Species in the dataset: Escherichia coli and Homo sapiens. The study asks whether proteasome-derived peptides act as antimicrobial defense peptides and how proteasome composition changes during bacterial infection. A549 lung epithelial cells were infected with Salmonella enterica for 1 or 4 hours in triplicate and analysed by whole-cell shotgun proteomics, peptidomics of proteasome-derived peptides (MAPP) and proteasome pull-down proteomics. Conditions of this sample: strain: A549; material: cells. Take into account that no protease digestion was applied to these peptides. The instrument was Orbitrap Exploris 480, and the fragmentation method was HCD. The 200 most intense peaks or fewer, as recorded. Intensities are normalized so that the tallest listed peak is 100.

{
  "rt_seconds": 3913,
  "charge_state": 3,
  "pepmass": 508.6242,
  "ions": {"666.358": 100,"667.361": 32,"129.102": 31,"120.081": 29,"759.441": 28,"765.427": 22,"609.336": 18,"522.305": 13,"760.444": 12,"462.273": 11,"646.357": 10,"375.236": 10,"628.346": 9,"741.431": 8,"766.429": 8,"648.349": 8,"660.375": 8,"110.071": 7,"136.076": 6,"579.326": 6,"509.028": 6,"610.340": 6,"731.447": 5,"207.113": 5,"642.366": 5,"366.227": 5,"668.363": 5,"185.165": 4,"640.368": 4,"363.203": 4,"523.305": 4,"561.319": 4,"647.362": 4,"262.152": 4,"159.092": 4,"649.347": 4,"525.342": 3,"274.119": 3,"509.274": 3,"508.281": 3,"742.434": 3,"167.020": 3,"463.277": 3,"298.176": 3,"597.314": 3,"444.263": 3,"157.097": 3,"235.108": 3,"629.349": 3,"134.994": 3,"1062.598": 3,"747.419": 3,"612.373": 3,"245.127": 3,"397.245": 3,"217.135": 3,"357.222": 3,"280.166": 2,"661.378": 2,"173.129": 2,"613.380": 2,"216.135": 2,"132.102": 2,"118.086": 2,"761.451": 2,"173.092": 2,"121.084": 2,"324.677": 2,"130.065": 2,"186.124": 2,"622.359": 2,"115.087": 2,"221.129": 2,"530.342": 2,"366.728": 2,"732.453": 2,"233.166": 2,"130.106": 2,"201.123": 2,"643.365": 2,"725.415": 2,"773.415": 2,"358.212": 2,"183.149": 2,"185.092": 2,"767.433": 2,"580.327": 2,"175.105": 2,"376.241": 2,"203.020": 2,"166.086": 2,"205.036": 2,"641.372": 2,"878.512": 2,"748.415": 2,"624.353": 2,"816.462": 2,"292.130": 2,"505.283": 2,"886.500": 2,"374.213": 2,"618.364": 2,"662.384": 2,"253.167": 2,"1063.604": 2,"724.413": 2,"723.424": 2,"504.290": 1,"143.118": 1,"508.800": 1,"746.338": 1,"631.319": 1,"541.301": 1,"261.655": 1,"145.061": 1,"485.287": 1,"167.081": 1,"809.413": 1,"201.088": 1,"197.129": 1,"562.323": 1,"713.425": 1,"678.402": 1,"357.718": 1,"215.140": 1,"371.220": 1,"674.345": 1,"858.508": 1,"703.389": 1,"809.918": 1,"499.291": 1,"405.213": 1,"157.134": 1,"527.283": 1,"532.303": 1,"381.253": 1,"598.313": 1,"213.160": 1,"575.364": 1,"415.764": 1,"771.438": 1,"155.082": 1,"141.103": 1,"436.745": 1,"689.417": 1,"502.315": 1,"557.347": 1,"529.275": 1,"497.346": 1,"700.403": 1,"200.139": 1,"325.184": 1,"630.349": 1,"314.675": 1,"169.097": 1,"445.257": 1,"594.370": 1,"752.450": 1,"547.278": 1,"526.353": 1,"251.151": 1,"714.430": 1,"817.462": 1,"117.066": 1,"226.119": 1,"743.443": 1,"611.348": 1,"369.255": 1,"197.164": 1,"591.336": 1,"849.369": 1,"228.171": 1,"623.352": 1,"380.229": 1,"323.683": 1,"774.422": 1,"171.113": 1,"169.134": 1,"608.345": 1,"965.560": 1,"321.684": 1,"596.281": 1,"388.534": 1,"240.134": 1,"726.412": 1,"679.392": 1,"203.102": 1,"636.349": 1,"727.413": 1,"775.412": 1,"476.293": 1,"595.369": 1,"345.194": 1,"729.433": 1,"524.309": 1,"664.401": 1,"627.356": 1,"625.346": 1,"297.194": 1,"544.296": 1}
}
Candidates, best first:
  FSKVPSLVGSFIRS, 0.99
PTMs: none
Calculated monoisotopic mass: 1522.8508 Da
Error: +0.0 ppm
Explained intensity: 70%
Observed mass: 1522.851 Da
Residues whose order the peaks leave open: F1-S2, R13-S14
Labelled peaks: 262.15: y2, 375.24: y3, 522.31: y4, 261.66: y4^2, 609.34: y5, 666.36: y6, 765.43: y7, 878.51: y8, 1062.60: y10, 235.11: b2, 363.20: b3, 462.27: b4, 280.17: b5^2, 646.36: b6, 323.68: b6^2, 759.44: b7, 858.51: b8, 245.13: y2-NH3, 357.22: y3-H2O, 358.21: y3-NH3, 504.29: y4-H2O, 505.28: y4-NH3, 648.35: y6-H2O, 324.68: y6-H2O^2, 747.42: y7-H2O, 374.21: y7-H2O^2, 345.19: b3-H2O, 444.26: b4-H2O, 628.35: b6-H2O, 314.68: b6-H2O^2, 741.43: b7-H2O, 371.22: b7-H2O^2, 623.35: b12-NH3^2, 207.11: a2, 618.36: a6, 731.45: a7, 117.07: int(GS-CO), 129.10: int(VG-CO), 145.06: int(GS), 157.10: int(VG), 167.08: int(PS-H2O), 169.13: int(VP-CO), 173.13: int(SL-CO), 185.09: int(PS), 185.17: int(LV-CO), 197.13: int(VP), 201.12: int(SL), 213.16: int(LV), 216.14: int(SK), 228.17: int(KV), 274.12: int(GSF-H2O), 292.13: int(GSF), 298.18: int(PSL), 397.25: int(VPSL), 405.21: int(GSFI), 541.30: int(PSLVGS), 120.08: F immonium, 121.08: F immonium 13C, 130.11: int(VG-CO) 13C, 376.24: y3 13C, 463.28: b4 13C, 523.31: y4 13C, 524.31: y4 13C2, 610.34: y5 13C, 611.35: y5 13C2, 629.35: b6-H2O 13C, 630.35: b6-H2O 13C2, 647.36: b6 13C, 649.35: y6-H2O 13C, 667.36: y6 13C, 668.36: y6 13C2, 732.45: a7 13C, 742.43: b7-H2O 13C, 743.44: b7-H2O 13C2, 760.44: b7 13C, 761.45: b7 13C2, 766.43: y7 13C, 767.43: y7 13C2, 1063.60: y10 13C